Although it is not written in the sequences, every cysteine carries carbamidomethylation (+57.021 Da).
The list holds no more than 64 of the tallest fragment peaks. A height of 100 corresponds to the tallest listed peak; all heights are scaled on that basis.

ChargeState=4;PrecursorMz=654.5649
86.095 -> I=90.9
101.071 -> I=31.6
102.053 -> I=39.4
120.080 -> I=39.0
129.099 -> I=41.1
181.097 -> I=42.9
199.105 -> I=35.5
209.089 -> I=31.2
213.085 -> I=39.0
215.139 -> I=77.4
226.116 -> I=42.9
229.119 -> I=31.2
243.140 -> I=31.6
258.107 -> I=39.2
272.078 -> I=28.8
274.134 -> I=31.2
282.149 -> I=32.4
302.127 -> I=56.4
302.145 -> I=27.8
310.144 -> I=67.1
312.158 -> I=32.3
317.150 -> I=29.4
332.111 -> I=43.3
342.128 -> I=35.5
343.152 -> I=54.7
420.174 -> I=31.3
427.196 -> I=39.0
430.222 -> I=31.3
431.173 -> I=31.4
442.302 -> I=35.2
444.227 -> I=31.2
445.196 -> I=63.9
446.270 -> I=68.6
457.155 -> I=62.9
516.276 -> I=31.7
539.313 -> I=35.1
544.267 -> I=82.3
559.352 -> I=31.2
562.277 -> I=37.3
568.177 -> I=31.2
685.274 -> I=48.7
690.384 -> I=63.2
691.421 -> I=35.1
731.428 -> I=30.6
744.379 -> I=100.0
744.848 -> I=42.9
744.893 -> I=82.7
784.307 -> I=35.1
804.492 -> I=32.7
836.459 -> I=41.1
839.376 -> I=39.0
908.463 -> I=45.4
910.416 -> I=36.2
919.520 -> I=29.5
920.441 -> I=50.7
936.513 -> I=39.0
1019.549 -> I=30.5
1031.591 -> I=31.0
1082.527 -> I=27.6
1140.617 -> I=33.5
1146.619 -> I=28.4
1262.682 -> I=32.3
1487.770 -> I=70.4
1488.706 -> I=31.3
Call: IESDVQEPTEPEDDLDIMLGNKK
How sure: 0.90
Mods: none
Error: -0.6 ppm
Explained intensity: 33%
Bonds covered: 8 of 22
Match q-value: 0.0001
Observed mass: 2614.230 Da
Peak annotations: imm L/I 86.10, imm Q 101.07, a2 215.14, b3-H2O 312.16, internal ESD 332.11, internal PED 342.13, b4 445.20, y4 446.27, internal PEDD 457.16, b5 544.27, y5 559.35, y6 690.38, y13^2+ 744.38, y9 1031.59, y10 1146.62, y13 1487.77

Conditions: Origin (species): Homo sapiens. The sample: material: induced pluripotent stem cells; strain: 32R1-P32. Protease for the digest: trypsin. Run on TripleTOF 5600.